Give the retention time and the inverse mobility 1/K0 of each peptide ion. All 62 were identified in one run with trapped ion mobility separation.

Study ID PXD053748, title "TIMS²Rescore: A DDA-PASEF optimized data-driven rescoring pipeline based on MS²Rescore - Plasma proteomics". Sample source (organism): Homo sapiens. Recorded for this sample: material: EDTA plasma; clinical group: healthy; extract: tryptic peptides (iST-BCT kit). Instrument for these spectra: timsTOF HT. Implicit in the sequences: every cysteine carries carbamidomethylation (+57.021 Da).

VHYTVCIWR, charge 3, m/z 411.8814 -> 1/K0 0.737, RT 43.0 min
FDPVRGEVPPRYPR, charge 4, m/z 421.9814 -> 1/K0 0.779, RT 33.7 min
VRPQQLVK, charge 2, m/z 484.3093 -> 1/K0 0.851, RT 13.6 min
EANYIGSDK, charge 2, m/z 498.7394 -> 1/K0 0.824, RT 11.5 min
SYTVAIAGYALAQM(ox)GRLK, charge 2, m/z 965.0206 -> 1/K0 1.266, RT 48.6 min
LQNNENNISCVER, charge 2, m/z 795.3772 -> 1/K0 1.013, RT 19.7 min
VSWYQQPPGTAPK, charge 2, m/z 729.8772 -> 1/K0 0.991, RT 37.2 min
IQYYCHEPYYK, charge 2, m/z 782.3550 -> 1/K0 1.036, RT 27.1 min
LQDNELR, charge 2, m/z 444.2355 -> 1/K0 0.794, RT 12.4 min
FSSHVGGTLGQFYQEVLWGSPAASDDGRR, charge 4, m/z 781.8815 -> 1/K0 1.005, RT 51.1 min
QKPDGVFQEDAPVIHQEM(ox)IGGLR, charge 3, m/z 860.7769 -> 1/K0 0.937, RT 46.1 min
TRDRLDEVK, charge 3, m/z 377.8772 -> 1/K0 0.736, RT 7.5 min
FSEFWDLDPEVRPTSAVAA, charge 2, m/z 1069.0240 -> 1/K0 1.230, RT 51.6 min
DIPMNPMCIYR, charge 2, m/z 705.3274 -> 1/K0 0.985, RT 50.2 min
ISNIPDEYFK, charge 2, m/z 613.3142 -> 1/K0 0.939, RT 45.3 min
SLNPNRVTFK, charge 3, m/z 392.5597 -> 1/K0 0.717, RT 24.8 min
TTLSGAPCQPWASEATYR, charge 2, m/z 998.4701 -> 1/K0 1.162, RT 45.5 min
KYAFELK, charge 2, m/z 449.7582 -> 1/K0 0.826, RT 29.5 min
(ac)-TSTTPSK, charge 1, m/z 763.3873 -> 1/K0 0.860, RT 8.0 min
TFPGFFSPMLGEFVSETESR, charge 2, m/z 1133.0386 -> 1/K0 1.244, RT 52.5 min
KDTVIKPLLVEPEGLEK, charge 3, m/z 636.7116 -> 1/K0 0.958, RT 46.7 min
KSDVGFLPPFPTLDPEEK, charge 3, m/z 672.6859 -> 1/K0 0.892, RT 51.4 min
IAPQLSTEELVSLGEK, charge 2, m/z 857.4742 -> 1/K0 1.118, RT 49.8 min
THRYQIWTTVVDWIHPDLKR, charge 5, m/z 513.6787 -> 1/K0 0.832, RT 50.8 min
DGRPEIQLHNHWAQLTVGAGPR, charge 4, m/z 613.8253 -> 1/K0 0.910, RT 45.6 min
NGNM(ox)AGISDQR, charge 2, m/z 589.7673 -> 1/K0 0.877, RT 7.5 min
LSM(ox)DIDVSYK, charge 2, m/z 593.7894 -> 1/K0 0.919, RT 33.0 min
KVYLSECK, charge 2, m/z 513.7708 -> 1/K0 0.846, RT 10.3 min
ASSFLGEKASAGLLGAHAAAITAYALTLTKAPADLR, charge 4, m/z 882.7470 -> 1/K0 1.163, RT 51.5 min
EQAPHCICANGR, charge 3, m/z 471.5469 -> 1/K0 0.809, RT 9.9 min
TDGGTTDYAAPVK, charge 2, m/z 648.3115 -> 1/K0 0.930, RT 19.9 min
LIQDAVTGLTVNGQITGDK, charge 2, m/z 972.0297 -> 1/K0 1.174, RT 48.2 min
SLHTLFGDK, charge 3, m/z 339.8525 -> 1/K0 0.717, RT 31.0 min
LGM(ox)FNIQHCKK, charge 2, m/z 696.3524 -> 1/K0 0.990, RT 17.8 min
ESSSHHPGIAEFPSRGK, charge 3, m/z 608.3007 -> 1/K0 0.884, RT 17.0 min
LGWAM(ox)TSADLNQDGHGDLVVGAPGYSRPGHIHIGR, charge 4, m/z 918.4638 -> 1/K0 1.095, RT 46.7 min
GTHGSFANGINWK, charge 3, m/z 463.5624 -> 1/K0 0.787, RT 34.3 min
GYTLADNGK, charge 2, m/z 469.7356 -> 1/K0 0.815, RT 14.4 min
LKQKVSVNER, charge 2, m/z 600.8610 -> 1/K0 0.928, RT 6.6 min
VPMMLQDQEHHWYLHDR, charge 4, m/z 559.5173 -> 1/K0 0.811, RT 44.2 min
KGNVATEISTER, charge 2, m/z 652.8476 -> 1/K0 0.937, RT 15.3 min
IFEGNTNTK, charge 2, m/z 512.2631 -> 1/K0 0.873, RT 11.9 min
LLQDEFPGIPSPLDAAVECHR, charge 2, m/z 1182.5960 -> 1/K0 1.263, RT 51.3 min
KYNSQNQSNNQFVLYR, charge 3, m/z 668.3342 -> 1/K0 0.836, RT 32.7 min
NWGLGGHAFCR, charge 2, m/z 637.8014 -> 1/K0 0.987, RT 38.1 min
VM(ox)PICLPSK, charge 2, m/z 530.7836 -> 1/K0 0.880, RT 36.0 min
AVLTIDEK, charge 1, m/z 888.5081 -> 1/K0 1.143, RT 27.7 min
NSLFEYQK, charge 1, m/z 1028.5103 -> 1/K0 1.098, RT 32.9 min
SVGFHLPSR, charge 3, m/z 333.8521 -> 1/K0 0.732, RT 34.0 min
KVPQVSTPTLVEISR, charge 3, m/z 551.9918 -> 1/K0 0.785, RT 46.5 min
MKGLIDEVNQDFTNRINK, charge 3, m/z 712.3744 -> 1/K0 0.940, RT 47.3 min
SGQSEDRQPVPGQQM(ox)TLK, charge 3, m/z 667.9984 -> 1/K0 0.848, RT 16.3 min
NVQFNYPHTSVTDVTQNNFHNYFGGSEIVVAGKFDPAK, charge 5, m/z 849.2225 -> 1/K0 1.144, RT 50.1 min
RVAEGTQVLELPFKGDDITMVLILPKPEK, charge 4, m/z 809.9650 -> 1/K0 1.079, RT 51.5 min
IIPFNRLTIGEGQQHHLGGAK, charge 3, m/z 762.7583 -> 1/K0 0.972, RT 43.1 min
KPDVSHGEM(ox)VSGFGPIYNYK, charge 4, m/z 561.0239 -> 1/K0 0.798, RT 41.5 min
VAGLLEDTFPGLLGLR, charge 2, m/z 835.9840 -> 1/K0 1.098, RT 52.4 min
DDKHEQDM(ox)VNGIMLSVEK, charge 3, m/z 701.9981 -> 1/K0 0.895, RT 43.3 min
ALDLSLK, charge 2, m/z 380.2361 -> 1/K0 0.751, RT 40.6 min
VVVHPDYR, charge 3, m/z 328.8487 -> 1/K0 0.750, RT 14.1 min
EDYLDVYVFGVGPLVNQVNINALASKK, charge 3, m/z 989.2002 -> 1/K0 1.058, RT 52.1 min
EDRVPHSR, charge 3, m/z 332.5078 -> 1/K0 0.684, RT 5.1 min